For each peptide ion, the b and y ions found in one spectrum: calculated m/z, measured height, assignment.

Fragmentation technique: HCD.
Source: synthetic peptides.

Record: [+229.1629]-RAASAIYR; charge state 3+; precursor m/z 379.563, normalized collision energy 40
175.119(100) = y(1)
193.639(22) = b(1)^2
229.158(2) = b(2)^2
308.192(11) = b(4)^2
338.182(39) = y(2)
343.711(39) = b(5)^2
400.253(13) = b(6)^2
451.266(26) = y(3)
481.785(5) = b(7)^2
522.303(23) = y(4)
609.336(27) = y(5)
615.378(5) = b(4)
680.373(9) = y(6)
686.415(21) = b(5)
751.410(11) = y(7)

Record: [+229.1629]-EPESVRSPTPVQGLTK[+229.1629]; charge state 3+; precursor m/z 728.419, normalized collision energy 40
359.213(100) = b(1)
376.276(53) = y(1)
388.247(2) = y(5)^2
456.266(3) = b(2)
464.258(21) = b(6)^2
477.323(48) = y(2)
486.308(5) = y(7)^2
507.775(5) = b(7)^2
585.308(24) = b(3)
590.407(13) = y(3)
606.825(4) = b(9)^2
647.429(49) = y(4)
655.351(5) = b(10)^2
672.340(26) = b(4)
704.885(5) = b(11)^2
706.925(3) = y(11)^2
756.459(3) = y(12)^2
768.915(7) = b(12)^2
771.409(16) = b(5)
775.488(29) = y(5)
797.425(11) = b(13)^2
799.975(15) = y(13)^2
853.967(3) = b(14)^2
864.496(3) = y(14)^2
874.556(10) = y(6)
913.023(65) = y(15)^2
927.510(4) = b(6)
971.609(35) = y(7)
1072.656(5) = y(8)
1169.709(14) = y(9)
1256.741(10) = y(10)
1408.763(3) = b(11)

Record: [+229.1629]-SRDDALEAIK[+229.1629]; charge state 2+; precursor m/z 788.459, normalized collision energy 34
376.276(83) = y(1)
473.303(13) = b(2)
489.360(22) = y(2)
560.397(43) = y(3)
588.330(29) = b(3)
689.440(9) = y(4)
703.357(100) = b(4)
873.561(74) = y(6)
988.588(24) = y(7)
1016.521(30) = b(7)
1087.558(10) = b(8)
1103.615(11) = y(8)
1200.642(12) = b(9)

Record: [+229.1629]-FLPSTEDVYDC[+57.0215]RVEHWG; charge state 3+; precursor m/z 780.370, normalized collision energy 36
262.119(17) = y(2)
377.239(57) = b(1)
399.178(11) = y(3)
472.214(6) = y(7)^2
490.323(100) = b(2)
674.407(22) = b(4)
775.455(20) = b(5)
856.911(23) = b(12)^2
904.498(8) = b(6)
906.445(6) = b(13)^2
943.420(15) = y(7)
970.967(48) = b(14)^2
1019.525(41) = b(7)
1039.496(11) = b(15)^2
1058.447(9) = y(8)
1118.593(6) = b(8)
1221.511(14) = y(9)
1320.579(6) = y(10)
1396.683(11) = b(10)

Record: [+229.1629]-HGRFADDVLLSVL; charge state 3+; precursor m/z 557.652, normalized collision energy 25
132.102(24) = y(1)
231.170(14) = y(2)
318.202(3) = y(3)
457.246(2) = b(6)^2
514.759(10) = b(7)^2
564.293(53) = b(8)^2
620.835(93) = b(9)^2
677.377(60) = b(10)^2
720.893(100) = b(11)^2
770.428(21) = b(12)^2

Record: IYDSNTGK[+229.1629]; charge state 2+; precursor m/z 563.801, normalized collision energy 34
277.155(14) = b(2)
376.276(34) = y(1)
392.182(14) = b(3)
433.297(100) = y(2)
534.345(50) = y(3)
648.388(43) = y(4)
735.420(53) = y(5)
850.447(84) = y(6)

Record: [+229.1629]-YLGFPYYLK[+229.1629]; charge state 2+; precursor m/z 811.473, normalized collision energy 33
376.276(77) = y(1)
393.234(100) = b(1)
456.773(5) = y(5)^2
489.360(35) = y(2)
506.318(54) = b(2)
530.307(2) = y(6)^2
563.339(57) = b(3)
652.423(22) = y(3)
710.407(72) = b(4)
807.460(2) = b(5)
815.486(6) = y(4)
912.539(71) = y(5)
970.524(7) = b(6)
1059.608(7) = y(6)
1116.629(19) = y(7)
1133.587(7) = b(7)
1229.713(11) = y(8)
1246.671(4) = b(8)

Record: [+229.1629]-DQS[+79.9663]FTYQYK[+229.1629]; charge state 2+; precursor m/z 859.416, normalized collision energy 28
345.197(100) = b(1)
376.276(81) = y(1)
473.256(48) = b(2)
539.339(64) = y(2)
640.254(3) = b(3)
667.398(41) = y(3)
830.461(48) = y(4)
888.370(6) = b(5)
931.509(34) = y(5)
1051.433(4) = b(6)
1078.577(55) = y(6)
1179.492(9) = b(7)
1245.575(6) = y(7)
1342.555(7) = b(8)

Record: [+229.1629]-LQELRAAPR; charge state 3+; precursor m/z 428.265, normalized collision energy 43
175.119(72) = y(1)
272.172(40) = y(2)
285.677(7) = y(5)^2
342.219(94) = y(6)^2
343.209(32) = y(3)
343.254(80) = b(1)
406.741(5) = y(7)^2
414.246(100) = y(4)
435.274(47) = b(5)^2
470.793(23) = b(6)^2
471.313(92) = b(2)
506.311(17) = b(7)^2
570.347(3) = y(5)
600.355(66) = b(3)
713.440(11) = b(4)
812.474(2) = y(7)

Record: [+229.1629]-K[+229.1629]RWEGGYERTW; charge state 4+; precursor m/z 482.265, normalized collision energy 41
205.097(38) = y(1)
248.515(17) = b(2)^3
294.218(16) = b(1)^2
306.145(29) = y(2)
353.555(12) = b(4)^3
372.268(24) = b(2)^2
372.562(6) = b(5)^3
391.570(27) = b(6)^3
445.924(19) = b(7)^3
462.246(47) = y(3)
465.308(4) = b(3)^2
488.938(59) = b(8)^3
529.829(14) = b(4)^2
558.340(19) = b(5)^2
586.851(75) = b(6)^2
591.289(100) = y(4)
668.382(28) = b(7)^2
732.904(31) = b(8)^2
754.352(23) = y(5)
811.373(42) = y(6)
868.395(61) = y(7)
997.437(24) = y(8)
1183.517(14) = y(9)